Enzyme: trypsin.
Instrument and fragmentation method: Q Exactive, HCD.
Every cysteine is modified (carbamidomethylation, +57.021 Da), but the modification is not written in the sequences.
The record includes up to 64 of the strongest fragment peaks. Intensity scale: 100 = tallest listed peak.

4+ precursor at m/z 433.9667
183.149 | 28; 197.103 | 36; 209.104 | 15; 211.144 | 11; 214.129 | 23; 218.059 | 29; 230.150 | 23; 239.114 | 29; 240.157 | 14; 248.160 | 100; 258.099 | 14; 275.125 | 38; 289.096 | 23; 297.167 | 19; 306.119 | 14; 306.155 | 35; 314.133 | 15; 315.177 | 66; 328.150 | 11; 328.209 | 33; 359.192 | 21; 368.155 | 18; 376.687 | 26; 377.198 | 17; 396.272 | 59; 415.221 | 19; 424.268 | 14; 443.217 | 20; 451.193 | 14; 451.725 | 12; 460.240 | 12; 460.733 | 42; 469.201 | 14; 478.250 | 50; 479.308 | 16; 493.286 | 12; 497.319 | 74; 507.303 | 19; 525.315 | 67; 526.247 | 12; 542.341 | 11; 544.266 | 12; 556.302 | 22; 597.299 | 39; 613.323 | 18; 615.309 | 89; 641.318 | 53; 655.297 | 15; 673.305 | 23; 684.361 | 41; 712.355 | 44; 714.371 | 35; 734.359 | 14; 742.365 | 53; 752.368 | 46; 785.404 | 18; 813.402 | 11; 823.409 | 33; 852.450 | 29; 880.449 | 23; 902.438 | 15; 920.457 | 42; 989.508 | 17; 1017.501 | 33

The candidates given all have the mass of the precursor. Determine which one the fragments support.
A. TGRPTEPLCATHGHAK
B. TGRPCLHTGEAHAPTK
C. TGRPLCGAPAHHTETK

C fits best. The number of matched b and y ions is 2 for A, 3 for B and 12 for C.

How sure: 0.90
Peak labels: [(248.160, "y2"), (478.250, "y4"), (615.309, "y5"), (752.368, "y6"), (376.687, "y6^2"), (823.409, "y7"), (920.457, "y8"), (460.733, "y8^2"), (315.177, "b3"), (525.315, "b5"), (742.365, "b7"), (813.402, "b8"), (230.150, "y2-H2O"), (359.192, "y3-H2O"), (460.240, "y4-H2O"), (597.299, "y5-H2O"), (734.359, "y6-H2O"), (902.438, "y8-H2O"), (451.725, "y8-H2O^2"), (297.167, "b3-H2O"), (507.303, "b5-H2O"), (497.319, "a5"), (714.371, "a7"), (785.404, "a8"), (183.149, "internal PL-CO"), (209.104, "internal AH"), (211.144, "internal PL"), (214.129, "internal GR"), (218.059, "internal CG"), (239.114, "internal HT"), (275.125, "internal HH"), (289.096, "internal CGA"), (306.155, "internal PAH"), (368.155, "internal HTE"), (424.268, "internal GRPL"), (443.217, "internal PAHH"), (469.201, "internal HTET"), (673.305, "internal PAHHTE")]